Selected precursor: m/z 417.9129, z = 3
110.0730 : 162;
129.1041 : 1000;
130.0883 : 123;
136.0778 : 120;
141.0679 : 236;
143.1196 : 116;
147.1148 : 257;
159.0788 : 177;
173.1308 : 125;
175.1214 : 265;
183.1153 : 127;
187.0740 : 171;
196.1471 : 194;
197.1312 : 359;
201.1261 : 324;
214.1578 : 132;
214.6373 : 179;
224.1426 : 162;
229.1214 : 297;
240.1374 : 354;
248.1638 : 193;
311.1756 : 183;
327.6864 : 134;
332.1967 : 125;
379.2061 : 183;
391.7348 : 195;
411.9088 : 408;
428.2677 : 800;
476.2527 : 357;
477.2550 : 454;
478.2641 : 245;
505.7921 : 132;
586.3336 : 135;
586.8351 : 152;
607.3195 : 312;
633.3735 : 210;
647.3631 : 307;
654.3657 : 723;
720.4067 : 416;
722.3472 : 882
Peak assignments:
428.2677 → y4
654.3657 → y6
411.9088 → parent-18^3
175.1214 → y1
391.7348 → y7^2
214.6373 → y4^2
224.1426 → b2-18
327.6864 → y6^2
214.1578 → a2
505.7921 → y9^2
Matches:
- QLVEKPEPVGR (almost certain, 99%)
Modified residues: none
Molecular formula: C55H94N16O17
Precursor mass error: +14.8 ppm
Matched intensity: 27%
Bonds covered: 5 of 10
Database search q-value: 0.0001
Source protein: YicC/YloC family endoribonuclease (RAK27_17130, A0AAW9K3I7)
Neutral mass: 1250.717 Da

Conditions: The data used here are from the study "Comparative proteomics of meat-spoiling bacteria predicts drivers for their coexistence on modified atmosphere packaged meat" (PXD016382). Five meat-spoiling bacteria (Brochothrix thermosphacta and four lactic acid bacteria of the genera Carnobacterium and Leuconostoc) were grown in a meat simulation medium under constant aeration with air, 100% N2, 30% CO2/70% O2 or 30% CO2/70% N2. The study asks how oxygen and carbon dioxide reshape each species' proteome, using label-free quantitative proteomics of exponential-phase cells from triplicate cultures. Experimental condition: material: bacterial cells; medium: meat simulation medium; time: exponential growth phase. The digest was prepared with trypsin. Mass spectrometer Q Exactive HF-X, fragmentation HCD.